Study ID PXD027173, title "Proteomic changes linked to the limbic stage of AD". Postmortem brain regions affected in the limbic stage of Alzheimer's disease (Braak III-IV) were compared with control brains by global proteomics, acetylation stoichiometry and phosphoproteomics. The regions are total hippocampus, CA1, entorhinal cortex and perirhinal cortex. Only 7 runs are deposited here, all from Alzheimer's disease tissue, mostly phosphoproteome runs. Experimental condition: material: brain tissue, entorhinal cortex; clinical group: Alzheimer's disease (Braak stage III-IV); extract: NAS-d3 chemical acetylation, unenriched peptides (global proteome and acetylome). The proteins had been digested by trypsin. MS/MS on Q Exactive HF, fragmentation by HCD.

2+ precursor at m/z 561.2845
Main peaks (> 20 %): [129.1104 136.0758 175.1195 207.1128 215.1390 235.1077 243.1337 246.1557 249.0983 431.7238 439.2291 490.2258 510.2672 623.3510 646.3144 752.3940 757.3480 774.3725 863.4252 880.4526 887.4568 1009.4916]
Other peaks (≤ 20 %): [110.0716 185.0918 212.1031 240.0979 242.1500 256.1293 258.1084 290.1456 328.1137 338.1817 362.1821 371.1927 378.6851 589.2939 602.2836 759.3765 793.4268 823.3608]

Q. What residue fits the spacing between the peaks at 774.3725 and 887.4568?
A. The gap amounts to 113.0843; the matching residue is leucine or isoleucine (L/I) at residue mass 113.0841.

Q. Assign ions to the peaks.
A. 136.0758 (Y immonium), 175.1195 (y1), 207.1128 (a2), 235.1077 (b2), 290.1456 (y2), 378.6851 (y7-H2O 2+), 490.2258 (y4), 589.2939 (y5), 646.3144 (y6), 757.3480 (y7-NH3), 774.3725 (y7), 887.4568 (y8)

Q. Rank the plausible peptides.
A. AYLQGVAEDR
Confidence: confident, 99%
Other contenders: none
Another precursor seems to contribute: LEQEIATYR, charge 2, m/z 561.79; its peaks: 243.1337 (b2), 338.1817 (y2), 371.1927 (b3), 439.2291 (y3), 510.2672 (y4), 623.3510 (y5), 752.3940 (y6), 880.4526 (y7), 1009.4916 (y8)